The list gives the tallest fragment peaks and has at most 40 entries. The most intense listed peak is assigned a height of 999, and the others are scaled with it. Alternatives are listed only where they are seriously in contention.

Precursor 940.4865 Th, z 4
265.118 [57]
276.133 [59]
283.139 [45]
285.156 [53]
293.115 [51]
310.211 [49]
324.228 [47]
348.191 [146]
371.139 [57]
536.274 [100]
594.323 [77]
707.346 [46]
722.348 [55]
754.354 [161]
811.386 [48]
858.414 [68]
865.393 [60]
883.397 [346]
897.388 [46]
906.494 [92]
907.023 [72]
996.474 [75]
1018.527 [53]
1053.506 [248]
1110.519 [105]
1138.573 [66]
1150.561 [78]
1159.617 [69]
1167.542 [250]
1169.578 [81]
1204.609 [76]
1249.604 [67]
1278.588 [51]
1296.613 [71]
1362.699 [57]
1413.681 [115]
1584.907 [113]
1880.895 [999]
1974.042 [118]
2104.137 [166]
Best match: [Carbamidomethyl]-LNKPFLFDTKPLIVQYEVNFQNGIEC[Carbamidomethyl]GGAYVK
Est. probability: 0.35
Annotation:
594.323 → y6
754.354 → y7
883.397 → y8
996.474 → y9
1053.506 → y10
1167.542 → y11
1249.604 → y22++
285.156 → b2
1584.907 → b13
2104.137 → b17
865.393 → y8-H2O
1278.588 → y12-NH3
324.228 → internal PLI

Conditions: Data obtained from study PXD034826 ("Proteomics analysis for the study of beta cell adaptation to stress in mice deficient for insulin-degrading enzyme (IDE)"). Organism of origin: Mus musculus. Enzyme: trypsin. Spectra were acquired on timsTOF. Note that fragments of known charge are reported as if singly charged.